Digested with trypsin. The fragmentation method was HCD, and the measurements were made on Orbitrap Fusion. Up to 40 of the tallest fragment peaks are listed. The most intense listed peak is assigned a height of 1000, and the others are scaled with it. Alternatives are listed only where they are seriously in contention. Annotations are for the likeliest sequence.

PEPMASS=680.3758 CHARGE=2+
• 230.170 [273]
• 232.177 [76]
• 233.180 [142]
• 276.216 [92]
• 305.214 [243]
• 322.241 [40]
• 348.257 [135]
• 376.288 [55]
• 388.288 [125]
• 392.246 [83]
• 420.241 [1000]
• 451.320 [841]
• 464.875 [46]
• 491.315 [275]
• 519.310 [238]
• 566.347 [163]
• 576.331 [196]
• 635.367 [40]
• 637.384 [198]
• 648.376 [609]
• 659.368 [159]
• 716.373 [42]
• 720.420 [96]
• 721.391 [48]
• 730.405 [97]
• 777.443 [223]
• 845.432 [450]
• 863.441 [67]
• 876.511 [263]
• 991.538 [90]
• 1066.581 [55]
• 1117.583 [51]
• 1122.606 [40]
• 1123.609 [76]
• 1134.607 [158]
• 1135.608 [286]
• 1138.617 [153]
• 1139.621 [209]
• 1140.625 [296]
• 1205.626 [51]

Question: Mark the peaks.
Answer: 451.320 = y1 | 566.347 = y2 | 637.384 = y3 | 420.241 = b1 | 519.310 = b2 | 576.331 = b3 | 720.420 = y4-CH4SO | 777.443 = y5-CH4SO | 876.511 = y6-CH4SO | 659.368 = b4-CH4SO | 730.405 = b5-CH4SO | 845.432 = b6-CH4SO | 392.246 = a1 | 491.315 = a2 | 648.376 = precursor-CH4SO^2 | 305.214 = whole tag

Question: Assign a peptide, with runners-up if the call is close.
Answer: (tmtpro)-DVGM(ox)ADK(tmtpro) (99%)